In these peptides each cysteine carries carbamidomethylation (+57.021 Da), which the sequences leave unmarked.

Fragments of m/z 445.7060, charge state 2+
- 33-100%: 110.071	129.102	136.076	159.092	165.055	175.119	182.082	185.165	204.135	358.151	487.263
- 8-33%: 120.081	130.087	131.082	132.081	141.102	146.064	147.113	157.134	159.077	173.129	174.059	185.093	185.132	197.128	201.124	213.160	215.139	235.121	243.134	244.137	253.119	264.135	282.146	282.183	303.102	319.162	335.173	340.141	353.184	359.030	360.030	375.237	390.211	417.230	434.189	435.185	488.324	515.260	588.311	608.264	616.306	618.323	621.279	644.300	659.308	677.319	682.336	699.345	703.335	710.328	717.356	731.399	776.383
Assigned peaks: [(175.119, "y1 +R"), (390.211, "y3 +SQ"), (487.263, "y4 +P"), (244.137, "y4^2"), (588.311, "y5 +T"), (717.356, "y6 +E"), (174.059, "b1 +(ac)-M"), (303.102, "b2 +E"), (699.345, "y6-H2O"), (146.064, "a1")]
Suggested sequence: (ac)-METPSQR (prob. 0.99)
PTMs: acetylation on the N-terminus | Chemical formula: C35H59N11O14S | Share of listed intensity explained: 19% | Bond coverage: 5 of 6 | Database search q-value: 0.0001 | From protein: Prelamin-A/C (LMNA, P02545) | Residues: 1-7 | Measured neutral mass: 889.397 Da

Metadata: The sample under study is from Homo sapiens. The digestion used trypsin. The mass spectrometer was Q Exactive HF.